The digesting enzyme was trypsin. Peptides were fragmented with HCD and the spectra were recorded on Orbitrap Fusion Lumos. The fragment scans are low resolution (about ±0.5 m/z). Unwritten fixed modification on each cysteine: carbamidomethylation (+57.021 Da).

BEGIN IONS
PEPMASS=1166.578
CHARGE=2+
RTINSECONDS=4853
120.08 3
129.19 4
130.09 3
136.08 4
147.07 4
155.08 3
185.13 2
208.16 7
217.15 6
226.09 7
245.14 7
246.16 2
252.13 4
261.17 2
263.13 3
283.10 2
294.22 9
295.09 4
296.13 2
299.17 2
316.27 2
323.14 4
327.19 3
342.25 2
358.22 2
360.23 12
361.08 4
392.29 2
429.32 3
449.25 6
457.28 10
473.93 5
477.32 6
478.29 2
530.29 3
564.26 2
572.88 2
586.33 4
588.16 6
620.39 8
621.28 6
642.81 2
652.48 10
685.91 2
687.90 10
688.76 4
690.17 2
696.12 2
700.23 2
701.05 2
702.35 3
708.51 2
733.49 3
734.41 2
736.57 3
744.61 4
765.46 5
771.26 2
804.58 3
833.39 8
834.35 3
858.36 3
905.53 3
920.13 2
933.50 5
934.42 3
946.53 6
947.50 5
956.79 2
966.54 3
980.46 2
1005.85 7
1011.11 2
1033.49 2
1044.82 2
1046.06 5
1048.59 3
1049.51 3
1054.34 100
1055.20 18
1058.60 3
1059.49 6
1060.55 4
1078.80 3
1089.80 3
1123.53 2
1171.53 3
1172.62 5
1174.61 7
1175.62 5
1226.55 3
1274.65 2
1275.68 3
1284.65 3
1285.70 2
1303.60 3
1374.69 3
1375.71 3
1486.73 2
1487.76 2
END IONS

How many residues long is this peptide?
22 amino acid residues.

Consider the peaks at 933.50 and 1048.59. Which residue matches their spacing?
gap=115.09; residue=aspartate (D); residue mass=115.03

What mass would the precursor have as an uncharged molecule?
The calculation (m/z − 1.00728) × 2 returns 2331.141 Da.

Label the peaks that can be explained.
147.07  y1 +K
294.22  y2 +F
457.28  y3 +Y
620.39  y4 +Y
733.49  y5 +L
804.58  y6 +A
933.50  y7 +E
1048.59  y8 +D
1274.65  y10 +II
1486.73  y12 +PD
1054.34  y19++
155.08  b2 +GP
226.09  b3 +A
323.14  b4 +P
477.32  b6 +PG
702.35  b8 +PQ
1058.60  b12
1171.53  b13 +I
1284.65  b14 +I
129.19  y1-H2O
208.16  b3-H2O
392.29  a5
449.25  a6
120.08  imm. F
136.08  imm. Y
478.29  b6 13C
934.42  y7 13C
1285.70  b14 13C
1487.76  y12 13C

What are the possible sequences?
GPAPPGPQSGPDIIDEALYYFK (0.99)

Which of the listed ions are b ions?
b2, b3, b4, b6, b8, b12, b13 and b14.